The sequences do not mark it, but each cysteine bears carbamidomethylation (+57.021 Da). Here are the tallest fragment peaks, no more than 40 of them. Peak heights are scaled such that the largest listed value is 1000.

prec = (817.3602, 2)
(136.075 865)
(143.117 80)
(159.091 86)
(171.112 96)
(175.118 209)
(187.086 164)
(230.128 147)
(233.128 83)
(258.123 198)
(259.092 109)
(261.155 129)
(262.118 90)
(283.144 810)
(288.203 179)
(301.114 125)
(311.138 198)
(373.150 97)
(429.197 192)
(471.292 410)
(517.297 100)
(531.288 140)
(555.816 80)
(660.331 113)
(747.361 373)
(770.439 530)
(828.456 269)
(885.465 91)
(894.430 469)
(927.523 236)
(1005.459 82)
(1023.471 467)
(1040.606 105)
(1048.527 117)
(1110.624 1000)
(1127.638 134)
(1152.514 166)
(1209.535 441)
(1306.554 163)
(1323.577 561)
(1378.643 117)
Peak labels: 175.118: y1, 288.203: y2, 531.288: y4, 660.331: y5, 747.361: y6, 894.430: y7, 1023.471: y8, 1152.514: y9, 1209.535: y10, 1323.577: y11, 311.138: b2, 1005.459: y8-H2O, 1306.554: y11-NH3, 283.144: a2, 259.092: int(EE), 262.118: int(FN), 301.114: int(NGE), 136.075: imm. Y
Peptide call: YFNGEEFSENEIR
Conf.: confident, 99%
Also possible: n/a
Formula: C72H100N18O26 | Calculated monoisotopic mass: 1632.7056 Da | Precursor error: +0.1 ppm | Share of listed intensity explained: 55% | Bond coverage: 10 of 12 | Measured neutral mass: 1632.706 Da | Residues whose order the peaks leave open: Y1-F2, N10-E11
Probably mixed in: STGPYSLVTQQPLGGK, 2+, precursor 816.93. Ions: 261.155: y3, 471.292: y5, 828.456: y8, 927.523: y9, 1040.606: y10, 1127.638: y11

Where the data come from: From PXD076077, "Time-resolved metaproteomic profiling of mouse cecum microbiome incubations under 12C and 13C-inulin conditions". The enzyme used for digestion was trypsin. Spectra were acquired by HCD fragmentation; the instrument was Orbitrap Fusion.